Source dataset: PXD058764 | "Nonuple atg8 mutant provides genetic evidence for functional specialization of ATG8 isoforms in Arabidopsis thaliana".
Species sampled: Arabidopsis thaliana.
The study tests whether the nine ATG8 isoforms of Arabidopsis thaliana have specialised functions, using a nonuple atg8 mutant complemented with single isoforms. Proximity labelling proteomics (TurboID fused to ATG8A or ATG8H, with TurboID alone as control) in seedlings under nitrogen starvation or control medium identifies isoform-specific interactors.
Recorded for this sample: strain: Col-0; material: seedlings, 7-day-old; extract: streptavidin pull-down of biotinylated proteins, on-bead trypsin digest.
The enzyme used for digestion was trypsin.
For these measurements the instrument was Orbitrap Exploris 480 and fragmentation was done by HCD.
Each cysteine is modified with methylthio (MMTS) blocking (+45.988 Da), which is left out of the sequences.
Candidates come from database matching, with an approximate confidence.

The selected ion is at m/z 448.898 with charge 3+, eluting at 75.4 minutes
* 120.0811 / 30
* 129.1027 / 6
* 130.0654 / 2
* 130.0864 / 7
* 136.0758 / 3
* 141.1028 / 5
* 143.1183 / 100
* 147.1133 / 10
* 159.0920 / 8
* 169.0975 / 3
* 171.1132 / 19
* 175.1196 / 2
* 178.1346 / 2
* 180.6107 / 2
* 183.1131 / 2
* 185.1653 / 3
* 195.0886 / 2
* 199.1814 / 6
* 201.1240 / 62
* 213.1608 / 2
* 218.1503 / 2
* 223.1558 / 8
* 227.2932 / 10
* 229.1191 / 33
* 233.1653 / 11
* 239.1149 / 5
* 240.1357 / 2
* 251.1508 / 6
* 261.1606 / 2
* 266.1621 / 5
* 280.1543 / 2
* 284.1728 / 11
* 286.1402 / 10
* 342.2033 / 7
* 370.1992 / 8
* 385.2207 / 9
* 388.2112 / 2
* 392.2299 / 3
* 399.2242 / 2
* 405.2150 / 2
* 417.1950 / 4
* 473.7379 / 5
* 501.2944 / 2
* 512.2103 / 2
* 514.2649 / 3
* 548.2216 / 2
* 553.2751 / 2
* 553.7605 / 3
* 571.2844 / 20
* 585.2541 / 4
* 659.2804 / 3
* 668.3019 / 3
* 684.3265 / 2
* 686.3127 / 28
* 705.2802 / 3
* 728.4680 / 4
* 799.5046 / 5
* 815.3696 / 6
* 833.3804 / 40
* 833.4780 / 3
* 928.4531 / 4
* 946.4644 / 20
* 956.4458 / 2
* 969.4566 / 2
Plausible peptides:
  GLDILFDGETHK - 99%
Elemental formula: C60H93N15O20
Explained intensity: 79%
Cleavages seen: 10 of 11
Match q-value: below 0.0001
Observed mass: 1343.672 Da
Residues whose order the peaks leave open: G1-L2
Interpreted peaks:
* 120.0811 / 30 "imm F"
* 129.1027 / 6 "y1-H2O"
* 130.0654 / 2 "unassigned"
* 130.0864 / 7 "y1-NH3"
* 136.0758 / 3 "unassigned"
* 141.1028 / 5 "unassigned"
* 143.1183 / 100 "a2"
* 147.1133 / 10 "y1"
* 159.0920 / 8 "unassigned"
* 169.0975 / 3 "unassigned"
* 171.1132 / 19 "b2"
* 175.1196 / 2 "unassigned"
* 178.1346 / 2 "unassigned"
* 180.6107 / 2 "unassigned"
* 183.1131 / 2 "unassigned"
* 185.1653 / 3 "unassigned"
* 195.0886 / 2 "unassigned"
* 199.1814 / 6 "unassigned"
* 201.1240 / 62 "internal-LD-CO"
* 213.1608 / 2 "unassigned"
* 218.1503 / 2 "unassigned"
* 223.1558 / 8 "unassigned"
* 227.2932 / 10 "unassigned"
* 229.1191 / 33 "internal-LD"
* 233.1653 / 11 "internal-LF-CO"
* 239.1149 / 5 "internal-TH"
* 240.1357 / 2 "unassigned"
* 251.1508 / 6 "unassigned"
* 261.1606 / 2 "internal-LF"
* 266.1621 / 5 "y2-H2O"
* 280.1543 / 2 "unassigned"
* 284.1728 / 11 "y2"
* 286.1402 / 10 "b3"
* 342.2033 / 7 "internal-LDI"
* 370.1992 / 8 "unassigned"
* 385.2207 / 9 "y3"
* 388.2112 / 2 "unassigned"
* 392.2299 / 3 "unassigned"
* 399.2242 / 2 "b4"
* 405.2150 / 2 "unassigned"
* 417.1950 / 4 "y7^2"
* 473.7379 / 5 "y8^2"
* 501.2944 / 2 "unassigned"
* 512.2103 / 2 "unassigned"
* 514.2649 / 3 "y4"
* 548.2216 / 2 "unassigned"
* 553.2751 / 2 "y5-H2O"
* 553.7605 / 3 "unassigned"
* 571.2844 / 20 "y5"
* 585.2541 / 4 "unassigned"
* 659.2804 / 3 "unassigned"
* 668.3019 / 3 "y6-H2O"
* 684.3265 / 2 "unassigned"
* 686.3127 / 28 "y6"
* 705.2802 / 3 "unassigned"
* 728.4680 / 4 "unassigned"
* 799.5046 / 5 "unassigned"
* 815.3696 / 6 "y7-H2O"
* 833.3804 / 40 "y7"
* 833.4780 / 3 "unassigned"
* 928.4531 / 4 "y8-H2O"
* 946.4644 / 20 "y8"
* 956.4458 / 2 "unassigned"
* 969.4566 / 2 "unassigned"